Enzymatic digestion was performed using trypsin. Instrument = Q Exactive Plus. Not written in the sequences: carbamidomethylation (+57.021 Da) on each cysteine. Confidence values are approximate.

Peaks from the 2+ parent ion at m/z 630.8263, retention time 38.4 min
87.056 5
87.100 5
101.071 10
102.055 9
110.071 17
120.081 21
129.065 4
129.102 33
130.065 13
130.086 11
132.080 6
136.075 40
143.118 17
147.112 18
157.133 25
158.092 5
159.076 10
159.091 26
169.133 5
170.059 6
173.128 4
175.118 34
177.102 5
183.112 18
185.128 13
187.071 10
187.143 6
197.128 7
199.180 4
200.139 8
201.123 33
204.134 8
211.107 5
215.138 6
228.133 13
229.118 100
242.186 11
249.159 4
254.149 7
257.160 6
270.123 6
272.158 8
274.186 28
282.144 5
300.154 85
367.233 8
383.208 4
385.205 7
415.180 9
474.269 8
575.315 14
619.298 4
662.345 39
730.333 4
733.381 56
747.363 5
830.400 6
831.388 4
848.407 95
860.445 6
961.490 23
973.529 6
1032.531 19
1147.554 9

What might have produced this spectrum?
* LDALDASTAEVR | 99%

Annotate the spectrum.
immonium E = 102.055; AL-CO internal = 157.133; y1-NH3+ = 158.092; AS internal = 159.076; y1+ = 175.118; AL internal = 185.128; DA internal = 187.071; a2+ = 201.123; b2-H2O+ = 211.107; b2+ = 229.118; y2-NH3+ = 257.160; a3+ = 272.158; y2+ = 274.186; b3-H2O+ = 282.144; b3+ = 300.154; DALD internal = 415.180; y4+ = 474.269; y5+ = 575.315; y6+ = 662.345; y7+ = 733.381; y8-H2O+ = 830.400; y8-NH3+ = 831.388; y8+ = 848.407; y9+ = 961.490; y10+ = 1032.531; y11+ = 1147.554